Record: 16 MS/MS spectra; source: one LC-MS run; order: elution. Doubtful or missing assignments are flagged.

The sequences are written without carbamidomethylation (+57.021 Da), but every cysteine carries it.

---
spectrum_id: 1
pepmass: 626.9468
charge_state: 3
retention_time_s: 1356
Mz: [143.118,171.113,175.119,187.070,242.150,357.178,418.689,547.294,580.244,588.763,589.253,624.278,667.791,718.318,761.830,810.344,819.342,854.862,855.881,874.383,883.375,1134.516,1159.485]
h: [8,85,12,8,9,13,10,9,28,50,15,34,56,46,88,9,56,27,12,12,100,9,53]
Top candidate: IGADSTSAPNECEERSR, probability 0.99
Molecular formula: C72H119N25O32S
Intensity explained: 96%
Peak labels: [(175.119, "y1"), (547.294, "y4"), (418.689, "y6++"), (588.763, "y9++"), (624.278, "y10++"), (667.791, "y11++"), (718.318, "y12++"), (761.830, "y13++"), (819.342, "y14++"), (854.862, "y15++"), (883.375, "y16++"), (589.253, "y16+++"), (171.113, "b2"), (242.150, "b3"), (357.178, "b4"), (1159.485, "y9-NH3"), (580.244, "y9-NH3++"), (810.344, "y14-H2O++"), (143.118, "a2"), (187.070, "internal AD")]

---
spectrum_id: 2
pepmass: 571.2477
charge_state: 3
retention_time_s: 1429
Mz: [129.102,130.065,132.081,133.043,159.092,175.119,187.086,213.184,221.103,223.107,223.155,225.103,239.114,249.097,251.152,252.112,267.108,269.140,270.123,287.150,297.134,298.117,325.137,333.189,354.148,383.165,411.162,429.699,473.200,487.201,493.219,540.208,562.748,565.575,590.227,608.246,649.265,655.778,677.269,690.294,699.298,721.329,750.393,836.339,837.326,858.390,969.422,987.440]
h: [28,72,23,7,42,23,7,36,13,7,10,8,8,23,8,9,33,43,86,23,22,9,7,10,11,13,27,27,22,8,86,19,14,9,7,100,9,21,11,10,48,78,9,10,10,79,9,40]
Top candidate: QWSGEHEHIDCTGR, probability 0.99
Molecular formula: C70H102N24O25S
Intensity explained: 64%
Protein: Uncharacterized protein (DPMN_154730, A0A9D4FLN7)
Peak labels: [(175.119, "y1"), (333.189, "y3"), (493.219, "y4"), (608.246, "y5"), (721.329, "y6"), (858.390, "y7"), (429.699, "y7++"), (987.440, "y8"), (562.748, "y9++"), (655.778, "y11++"), (699.298, "y12++"), (969.422, "y8-H2O"), (690.294, "y12-H2O++"), (297.134, "b2-H2O"), (298.117, "b2-NH3"), (354.148, "b6-H2O++"), (836.339, "b7-H2O"), (487.201, "b8-H2O++"), (287.150, "a2"), (565.575, "p-NH3+++"), (223.155, "internal HI-CO"), (239.114, "internal EH-CO"), (249.097, "internal EH-H2O"), (251.152, "internal HI"), (267.108, "internal EH"), (411.162, "internal SGEH"), (133.043, "Imm-C(cam)"), (159.092, "Imm-W")]

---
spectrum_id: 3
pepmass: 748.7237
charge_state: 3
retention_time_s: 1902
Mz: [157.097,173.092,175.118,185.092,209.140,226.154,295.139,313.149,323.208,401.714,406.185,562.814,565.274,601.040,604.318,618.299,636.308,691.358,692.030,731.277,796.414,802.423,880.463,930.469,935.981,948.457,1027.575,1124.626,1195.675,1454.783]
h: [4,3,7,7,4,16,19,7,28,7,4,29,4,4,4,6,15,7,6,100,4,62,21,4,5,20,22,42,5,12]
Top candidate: TAPSQPAHSTAAPPKPTGMGAIR, probability 0.90
Molecular formula: C96H158N30O30S
Intensity explained: 70%
Protein: PDZ and LIM domain protein Zasp (DPMN_030916, A0A9D4RGT9)
Peak labels: [(175.118, "y1"), (604.318, "y6"), (802.423, "y8"), (401.714, "y8++"), (1027.575, "y10"), (1124.626, "y11"), (562.814, "y11++"), (1195.675, "y12"), (1454.783, "y15"), (796.414, "y16++"), (880.463, "y18++"), (691.358, "y21+++"), (173.092, "b2"), (935.981, "y19-NH3++"), (636.308, "b7-NH3"), (157.097, "internal PS-CO"), (185.092, "internal PS"), (226.154, "internal PK"), (295.139, "internal PSQ-H2O"), (313.149, "internal PSQ"), (323.208, "internal PPK"), (565.274, "internal PAHSTA"), (618.299, "internal PSQPAH")]

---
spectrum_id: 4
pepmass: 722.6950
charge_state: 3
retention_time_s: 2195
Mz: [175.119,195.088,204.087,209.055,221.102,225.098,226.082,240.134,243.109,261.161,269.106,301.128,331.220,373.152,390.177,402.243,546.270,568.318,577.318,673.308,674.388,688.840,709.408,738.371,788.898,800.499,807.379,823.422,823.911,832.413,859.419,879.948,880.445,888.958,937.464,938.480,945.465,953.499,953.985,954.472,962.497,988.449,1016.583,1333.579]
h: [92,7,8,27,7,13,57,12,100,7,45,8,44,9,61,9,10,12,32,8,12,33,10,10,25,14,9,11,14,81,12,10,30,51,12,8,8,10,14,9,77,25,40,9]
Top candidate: NQFISTVVSVHHNGAEDRR, probability 0.90
Molecular formula: C91H144N32O30
Intensity explained: 68%
Protein: Dermatopontin (DPMN_074221, A0A9D3YH99)
Peak labels: [(175.119, "y1"), (331.220, "y2"), (688.840, "y12++"), (738.371, "y13++"), (788.898, "y14++"), (832.413, "y15++"), (888.958, "y16++"), (962.497, "y17++"), (243.109, "b2"), (390.177, "b3"), (823.422, "y15-H2O++"), (823.911, "y15-NH3++"), (879.948, "y16-H2O++"), (880.445, "y16-NH3++"), (953.499, "y17-H2O++"), (953.985, "y17-NH3++"), (225.098, "b2-H2O"), (226.082, "b2-NH3"), (373.152, "b3-NH3"), (261.161, "internal FI")]

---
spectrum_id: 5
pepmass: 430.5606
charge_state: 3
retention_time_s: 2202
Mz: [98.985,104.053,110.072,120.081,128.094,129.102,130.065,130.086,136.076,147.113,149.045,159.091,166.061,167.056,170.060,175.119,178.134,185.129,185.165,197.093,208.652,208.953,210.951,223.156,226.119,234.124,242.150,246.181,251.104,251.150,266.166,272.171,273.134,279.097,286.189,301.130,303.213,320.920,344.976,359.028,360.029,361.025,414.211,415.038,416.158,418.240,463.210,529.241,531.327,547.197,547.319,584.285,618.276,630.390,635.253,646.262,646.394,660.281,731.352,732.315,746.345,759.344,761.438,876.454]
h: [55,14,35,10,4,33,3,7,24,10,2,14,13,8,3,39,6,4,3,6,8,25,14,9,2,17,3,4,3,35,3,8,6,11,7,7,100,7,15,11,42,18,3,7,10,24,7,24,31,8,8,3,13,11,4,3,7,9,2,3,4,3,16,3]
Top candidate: LHYDMVIDKR, probability 0.99
Molecular formula: C57H92N16O16S
Intensity explained: 52%
Protein: Metalloendopeptidase (DPMN_149958, A0A9D4FCS7)
Peak labels: [(175.119, "y1"), (303.213, "y2"), (418.240, "y3"), (531.327, "y4"), (266.166, "y4++"), (630.390, "y5"), (761.438, "y6"), (876.454, "y7"), (251.150, "b2"), (414.211, "b3"), (529.241, "b4"), (660.281, "b5"), (759.344, "b6"), (286.189, "y2-NH3"), (223.156, "a2"), (731.352, "a6"), (251.104, "internal YD-CO"), (273.134, "internal HY-CO"), (279.097, "internal YD"), (301.130, "internal HY"), (416.158, "internal HYD"), (547.197, "internal HYDM"), (104.053, "Imm-M"), (110.072, "Imm-H"), (136.076, "Imm-Y")]

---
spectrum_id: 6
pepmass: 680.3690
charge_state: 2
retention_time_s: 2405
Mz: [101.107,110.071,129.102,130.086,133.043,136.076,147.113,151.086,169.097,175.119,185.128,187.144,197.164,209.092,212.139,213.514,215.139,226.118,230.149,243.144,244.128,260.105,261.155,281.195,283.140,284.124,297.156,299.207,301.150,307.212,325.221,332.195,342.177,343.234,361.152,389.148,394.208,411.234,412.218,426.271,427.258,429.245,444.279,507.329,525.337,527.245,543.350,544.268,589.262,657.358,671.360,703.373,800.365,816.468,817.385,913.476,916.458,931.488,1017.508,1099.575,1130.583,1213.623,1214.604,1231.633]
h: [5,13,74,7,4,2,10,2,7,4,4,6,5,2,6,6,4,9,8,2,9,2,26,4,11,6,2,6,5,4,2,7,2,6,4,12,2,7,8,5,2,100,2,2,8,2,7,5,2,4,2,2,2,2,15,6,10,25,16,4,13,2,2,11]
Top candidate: KTITVCLDPANK, probability 0.99
Molecular formula: C58H102N16O19S
Intensity explained: 86%
Protein: NTR domain-containing protein (DPMN_172131, A0A9D4E2J1)
Peak labels: [(147.113, "y1"), (261.155, "y2"), (332.195, "y3"), (429.245, "y4"), (544.268, "y5"), (657.358, "y6"), (817.385, "y7"), (916.458, "y8"), (1017.508, "y9"), (1130.583, "y10"), (1231.633, "y11"), (230.149, "b2"), (343.234, "b3"), (444.279, "b4"), (543.350, "b5"), (703.373, "b6"), (816.468, "b7"), (931.488, "b8"), (1099.575, "b10"), (1213.623, "b11"), (129.102, "y1-H2O"), (130.086, "y1-NH3"), (243.144, "y2-H2O"), (244.128, "y2-NH3"), (411.234, "y4-H2O"), (412.218, "y4-NH3"), (527.245, "y5-NH3"), (800.365, "y7-NH3"), (1214.604, "y11-NH3"), (212.139, "b2-H2O"), (325.221, "b3-H2O"), (426.271, "b4-H2O"), (427.258, "b4-NH3"), (525.337, "b5-H2O"), (913.476, "b8-H2O"), (101.107, "a1"), (671.360, "p-H2O++"), (169.097, "internal PA"), (187.144, "internal TI-CO"), (215.139, "internal TI"), (260.105, "internal VC"), (283.140, "internal PAN"), (284.124, "internal DPA"), (361.152, "internal TVC"), (389.148, "internal CLD"), (133.043, "Imm-C(cam)")]

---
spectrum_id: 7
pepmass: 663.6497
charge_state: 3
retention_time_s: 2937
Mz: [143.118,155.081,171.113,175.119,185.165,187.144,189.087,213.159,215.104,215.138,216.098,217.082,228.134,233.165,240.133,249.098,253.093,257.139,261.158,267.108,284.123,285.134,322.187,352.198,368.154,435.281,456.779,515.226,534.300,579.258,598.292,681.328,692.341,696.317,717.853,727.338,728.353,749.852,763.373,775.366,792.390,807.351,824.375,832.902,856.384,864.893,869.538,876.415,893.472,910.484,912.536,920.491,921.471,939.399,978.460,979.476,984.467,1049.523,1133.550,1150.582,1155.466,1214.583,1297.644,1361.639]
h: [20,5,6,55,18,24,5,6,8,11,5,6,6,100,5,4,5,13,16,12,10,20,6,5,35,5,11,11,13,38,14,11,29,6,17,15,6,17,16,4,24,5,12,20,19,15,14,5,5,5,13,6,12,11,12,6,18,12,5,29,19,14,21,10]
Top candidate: FITEHFTEKEEYM(ox)IR, probability 0.99
Molecular formula: C90H133N21O28S
Intensity explained: 43%
Protein: Metalloendopeptidase (DPMN_132826, A0A9D4FVU7)
Peak labels: [(175.119, "y1"), (598.292, "y4"), (727.338, "y5"), (856.384, "y6"), (984.467, "y7"), (1214.583, "y9"), (1361.639, "y10"), (681.328, "y10++"), (749.852, "y11++"), (864.893, "y13++"), (261.158, "b2"), (775.366, "b6"), (876.415, "b7"), (1133.550, "b9"), (696.317, "b11++"), (534.300, "y4-CH4SO"), (1049.523, "y8-CH4SO"), (717.853, "y11-CH4SO++"), (233.165, "a2"), (368.154, "internal TEH")]

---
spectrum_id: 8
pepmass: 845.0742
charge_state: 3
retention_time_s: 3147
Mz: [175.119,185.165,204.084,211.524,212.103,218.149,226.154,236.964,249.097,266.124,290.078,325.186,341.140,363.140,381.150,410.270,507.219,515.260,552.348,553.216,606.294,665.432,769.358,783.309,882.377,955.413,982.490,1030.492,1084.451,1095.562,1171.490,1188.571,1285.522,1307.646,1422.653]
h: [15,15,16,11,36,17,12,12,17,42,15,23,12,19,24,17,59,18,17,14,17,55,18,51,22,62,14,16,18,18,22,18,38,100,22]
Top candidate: LPNIKVPDQNQNSEGEYVCEAK at M+1, probability 0.90
Molecular formula: C107H170N30O39S
Intensity explained: 38%
Peak labels: [(218.149, "y2"), (507.219, "y4"), (606.294, "y5"), (769.358, "y6"), (955.413, "y8"), (1084.451, "y9"), (1171.490, "y10"), (1285.522, "y11"), (325.186, "b3"), (665.432, "b6"), (552.348, "internal PNIKV")]

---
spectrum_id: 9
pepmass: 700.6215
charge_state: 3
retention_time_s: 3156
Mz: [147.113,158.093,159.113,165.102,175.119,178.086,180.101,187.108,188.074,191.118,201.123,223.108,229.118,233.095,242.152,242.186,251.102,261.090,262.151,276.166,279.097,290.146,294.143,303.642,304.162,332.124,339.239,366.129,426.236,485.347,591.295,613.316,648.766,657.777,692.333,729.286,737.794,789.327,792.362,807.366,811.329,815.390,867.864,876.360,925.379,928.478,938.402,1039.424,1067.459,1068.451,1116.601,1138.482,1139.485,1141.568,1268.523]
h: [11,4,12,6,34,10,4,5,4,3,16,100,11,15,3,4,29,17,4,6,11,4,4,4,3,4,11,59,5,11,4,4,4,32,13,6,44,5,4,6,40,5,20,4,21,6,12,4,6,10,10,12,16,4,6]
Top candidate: SYDLFCGSGGYSAECRDR, probability 0.90
Molecular formula: C86H126N26O32S2
Intensity explained: 66%
Protein: Sushi domain-containing protein (DPMN_031693, A0A9D4RI95)
Peak labels: [(175.119, "y1"), (290.146, "y2"), (303.642, "y4++"), (657.777, "y12++"), (737.794, "y13++"), (811.329, "y14++"), (867.864, "y15++"), (925.379, "y16++"), (251.102, "b2"), (366.129, "b3"), (158.093, "y1-NH3"), (789.327, "y6-NH3"), (876.360, "y7-NH3"), (1039.424, "y8-NH3"), (648.766, "y12-H2O++"), (729.286, "y13-NH3++"), (233.095, "b2-H2O"), (223.108, "a2"), (201.123, "internal DL-CO"), (229.118, "internal DL"), (279.097, "internal YD")]

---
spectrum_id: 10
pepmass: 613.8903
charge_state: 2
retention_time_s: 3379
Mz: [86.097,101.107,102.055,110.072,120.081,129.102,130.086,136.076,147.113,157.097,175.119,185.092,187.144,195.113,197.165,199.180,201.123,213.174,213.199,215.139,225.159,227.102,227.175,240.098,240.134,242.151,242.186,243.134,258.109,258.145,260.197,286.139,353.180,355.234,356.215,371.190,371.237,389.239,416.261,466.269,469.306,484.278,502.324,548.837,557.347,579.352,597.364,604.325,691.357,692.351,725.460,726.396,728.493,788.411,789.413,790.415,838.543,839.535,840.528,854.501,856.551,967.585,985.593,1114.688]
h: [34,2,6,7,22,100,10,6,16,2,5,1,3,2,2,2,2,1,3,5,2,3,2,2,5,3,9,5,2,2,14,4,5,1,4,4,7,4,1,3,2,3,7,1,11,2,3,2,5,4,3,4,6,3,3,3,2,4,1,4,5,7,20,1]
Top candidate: IKEQLLLEIK, probability 0.99
Molecular formula: C57H103N13O16
Intensity explained: 66%
Protein: Fibrinogen C-terminal domain-containing protein (DPMN_055730, A0A9D4CR96)
Peak labels: [(147.113, "y1"), (260.197, "y2"), (389.239, "y3"), (502.324, "y4"), (728.493, "y6"), (856.551, "y7"), (985.593, "y8"), (557.347, "y9++"), (242.186, "b2"), (725.460, "b6"), (838.543, "b7"), (967.585, "b8"), (129.102, "y1-H2O"), (130.086, "y1-NH3"), (548.837, "y9-NH3++"), (225.159, "b2-NH3"), (353.180, "internal EQL-H2O"), (355.234, "internal QLL"), (356.215, "internal LLE"), (371.190, "internal EQL"), (469.306, "internal LLLE"), (484.278, "internal EQLL"), (86.097, "Imm-L/I"), (101.107, "Imm-K"), (102.055, "Imm-E")]

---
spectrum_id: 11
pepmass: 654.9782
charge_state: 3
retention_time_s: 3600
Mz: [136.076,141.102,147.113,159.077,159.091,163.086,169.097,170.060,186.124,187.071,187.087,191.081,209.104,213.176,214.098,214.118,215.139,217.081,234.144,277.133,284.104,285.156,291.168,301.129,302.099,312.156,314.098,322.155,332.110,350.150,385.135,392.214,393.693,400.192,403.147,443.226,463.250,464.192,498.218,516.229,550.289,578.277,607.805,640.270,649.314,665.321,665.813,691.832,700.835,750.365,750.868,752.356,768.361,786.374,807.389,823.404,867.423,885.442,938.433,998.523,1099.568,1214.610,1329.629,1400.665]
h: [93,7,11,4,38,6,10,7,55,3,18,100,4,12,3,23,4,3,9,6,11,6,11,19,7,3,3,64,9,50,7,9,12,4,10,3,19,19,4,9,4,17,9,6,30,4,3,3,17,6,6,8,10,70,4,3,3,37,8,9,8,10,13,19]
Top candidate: YWNVADDTLVHADATGSK, probability 0.99
Molecular formula: C86H127N23O30
Intensity explained: 77%
Protein: Fascin (DPMN_023724, A0A9D4LMM8)
Peak labels: [(147.113, "y1"), (234.144, "y2"), (291.168, "y3"), (392.214, "y4"), (463.250, "y5"), (578.277, "y6"), (649.314, "y7"), (786.374, "y8"), (393.693, "y8++"), (885.442, "y9"), (443.226, "y9++"), (998.523, "y10"), (1099.568, "y11"), (550.289, "y11++"), (1214.610, "y12"), (607.805, "y12++"), (1329.629, "y13"), (665.321, "y13++"), (1400.665, "y14"), (700.835, "y14++"), (750.365, "y15++"), (807.389, "y16++"), (350.150, "b2"), (464.192, "b3"), (768.361, "y8-H2O"), (867.423, "y9-H2O"), (691.832, "y14-H2O++"), (322.155, "a2"), (159.077, "internal TG"), (186.124, "internal NV-CO"), (187.071, "internal AD"), (209.104, "internal HA"), (214.118, "internal NV"), (215.139, "internal TL"), (217.081, "internal DT"), (285.156, "internal NVA"), (301.129, "internal WN"), (302.099, "internal ADD"), (314.098, "internal DDT-H2O"), (332.110, "internal DDT"), (403.147, "internal ADDT"), (136.076, "Imm-Y"), (159.091, "Imm-W"), (750.868, "y15++ iso1")]

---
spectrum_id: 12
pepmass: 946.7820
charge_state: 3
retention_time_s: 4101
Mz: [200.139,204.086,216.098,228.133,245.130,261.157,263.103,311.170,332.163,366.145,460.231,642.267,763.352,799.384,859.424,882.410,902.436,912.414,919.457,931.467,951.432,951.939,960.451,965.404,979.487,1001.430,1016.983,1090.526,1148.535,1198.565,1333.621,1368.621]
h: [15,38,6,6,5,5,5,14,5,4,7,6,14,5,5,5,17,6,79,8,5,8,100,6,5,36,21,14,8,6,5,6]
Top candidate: LTTNNDFLPSGGAGCIVSDPSRPCFR, probability 0.60
Peak labels: [(460.231, "y7++"), (960.451, "y18++"), (1016.983, "y19++"), (1090.526, "y20++"), (919.457, "b8"), (951.432, "y18-H2O++"), (951.939, "y18-NH3++"), (642.267, "b6-NH3"), (902.436, "b8-NH3"), (216.098, "internal TN"), (263.103, "internal DF")]

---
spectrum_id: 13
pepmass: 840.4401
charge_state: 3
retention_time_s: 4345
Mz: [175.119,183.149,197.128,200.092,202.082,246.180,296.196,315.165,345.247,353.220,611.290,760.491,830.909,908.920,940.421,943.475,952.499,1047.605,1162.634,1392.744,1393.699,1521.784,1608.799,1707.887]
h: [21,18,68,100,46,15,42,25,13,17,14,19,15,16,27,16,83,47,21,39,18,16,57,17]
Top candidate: VALSNMPVVSETEDTADSSLKVVK, probability 0.90
Molecular formula: C107H183N27O40S
Intensity explained: 70%
Protein: Aminopeptidase (DPMN_188354, A0A9D4DQQ9)
Peak labels: [(246.180, "y2"), (345.247, "y3"), (760.491, "y7"), (1047.605, "y10"), (1162.634, "y11"), (1392.744, "y13"), (1521.784, "y14"), (1608.799, "y15"), (1707.887, "y16"), (952.499, "y18++"), (943.475, "y18-H2O++"), (353.220, "b4-H2O"), (197.128, "internal PV"), (202.082, "internal SN"), (296.196, "internal PVV"), (315.165, "internal LSN")]

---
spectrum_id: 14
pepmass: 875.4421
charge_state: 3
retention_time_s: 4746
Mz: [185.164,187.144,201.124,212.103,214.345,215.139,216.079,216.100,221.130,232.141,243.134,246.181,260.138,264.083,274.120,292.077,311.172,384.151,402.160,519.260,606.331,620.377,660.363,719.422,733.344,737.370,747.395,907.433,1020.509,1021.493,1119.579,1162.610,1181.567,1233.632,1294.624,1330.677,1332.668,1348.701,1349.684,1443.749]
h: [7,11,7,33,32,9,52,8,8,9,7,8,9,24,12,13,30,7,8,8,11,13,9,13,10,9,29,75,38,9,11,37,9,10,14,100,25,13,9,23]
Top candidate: CMGNILQNHLLPNVICSSVIEGR, probability 0.90
Molecular formula: C110H186N34O34S3
Intensity explained: 59%
Peak labels: [(232.141, "y2"), (660.363, "y6"), (747.395, "y7"), (907.433, "y8"), (1020.509, "y9"), (1119.579, "y10"), (1233.632, "y11"), (1330.677, "y12"), (1443.749, "y13"), (292.077, "b2"), (1181.567, "b10"), (1294.624, "b11"), (264.083, "a2"), (212.103, "internal PN"), (215.139, "internal IE-CO"), (243.134, "internal IE"), (274.120, "internal IC"), (311.172, "internal PNV")]

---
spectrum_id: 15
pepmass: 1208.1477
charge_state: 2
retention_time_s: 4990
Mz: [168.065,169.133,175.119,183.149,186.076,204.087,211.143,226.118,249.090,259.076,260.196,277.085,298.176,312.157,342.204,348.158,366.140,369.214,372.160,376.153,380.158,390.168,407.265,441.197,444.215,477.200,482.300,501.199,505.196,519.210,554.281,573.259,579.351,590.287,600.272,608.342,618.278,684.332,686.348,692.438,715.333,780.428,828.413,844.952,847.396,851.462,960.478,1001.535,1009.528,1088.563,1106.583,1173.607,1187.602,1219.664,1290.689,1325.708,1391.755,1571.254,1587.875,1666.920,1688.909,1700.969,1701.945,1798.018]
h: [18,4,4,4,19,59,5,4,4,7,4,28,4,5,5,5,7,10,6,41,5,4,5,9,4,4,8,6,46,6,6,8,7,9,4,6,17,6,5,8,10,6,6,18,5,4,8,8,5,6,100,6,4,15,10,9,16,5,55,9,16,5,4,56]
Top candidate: M(ox)EVELPLPVTALPGTATANAYIK, probability 0.99
Molecular formula: C109H179N25O34S
Intensity explained: 67%
Protein: Alpha-2-macroglobulin domain-containing protein (DPMN_187017, A0A9D4DPQ8)
Peak labels: [(260.196, "y2"), (608.342, "y5"), (780.428, "y7"), (851.462, "y8"), (1009.528, "y10"), (1106.583, "y11"), (1219.664, "y12"), (1290.689, "y13"), (1391.755, "y14"), (1587.875, "y16"), (1700.969, "y17"), (1798.018, "y18"), (277.085, "b2"), (376.153, "b3"), (505.196, "b4"), (618.278, "b5"), (715.333, "b6"), (828.413, "b7"), (1088.563, "y11-H2O"), (259.076, "b2-H2O"), (312.157, "b3-CH4SO"), (441.197, "b4-CH4SO"), (554.281, "b5-CH4SO"), (600.272, "b5-H2O"), (249.090, "a2"), (348.158, "a3"), (477.200, "a4"), (590.287, "a5"), (183.149, "internal LP-CO"), (211.143, "internal LP"), (298.176, "internal PVT"), (342.204, "internal VEL"), (369.214, "internal PVTA"), (407.265, "internal PLPV"), (482.300, "internal PVTAL"), (579.351, "internal PLPVTA")]

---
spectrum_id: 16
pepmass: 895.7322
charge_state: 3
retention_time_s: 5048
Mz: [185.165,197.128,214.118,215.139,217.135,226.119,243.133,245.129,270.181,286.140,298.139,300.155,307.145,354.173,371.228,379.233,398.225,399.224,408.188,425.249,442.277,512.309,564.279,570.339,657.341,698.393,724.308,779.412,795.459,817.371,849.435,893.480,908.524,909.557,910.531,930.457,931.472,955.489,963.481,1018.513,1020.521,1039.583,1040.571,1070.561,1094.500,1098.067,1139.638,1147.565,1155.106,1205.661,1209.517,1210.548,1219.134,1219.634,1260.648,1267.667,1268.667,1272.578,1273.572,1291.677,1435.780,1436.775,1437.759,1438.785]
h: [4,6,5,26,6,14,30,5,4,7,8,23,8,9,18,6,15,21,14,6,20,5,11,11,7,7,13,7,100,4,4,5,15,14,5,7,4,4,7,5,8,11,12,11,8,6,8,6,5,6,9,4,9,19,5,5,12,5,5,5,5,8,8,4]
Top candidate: FPPAIMCLSDGTWDGEIACGVTCK, probability 0.90
Molecular formula: C115H177N29O37S4
Intensity explained: 15%
Protein: Sushi, von Willebrand factor type A, EGF and pentraxin domain-containing protein 1 (DPMN_082738, A0A9D3Y9T2)
Peak labels: [(307.145, "y2"), (408.188, "y3"), (564.279, "y5"), (724.308, "y6"), (1094.500, "y10"), (1209.517, "y11"), (245.129, "b2"), (657.341, "b6"), (817.371, "b7"), (930.457, "b8"), (1272.578, "b12-H2O"), (217.135, "a2"), (1273.572, "b12-H2O iso1")]

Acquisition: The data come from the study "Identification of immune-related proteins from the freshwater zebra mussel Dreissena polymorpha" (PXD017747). Organism: Dreissena polymorpha. Cleavage enzyme: trypsin. For these measurements the instrument was Q Exactive HF.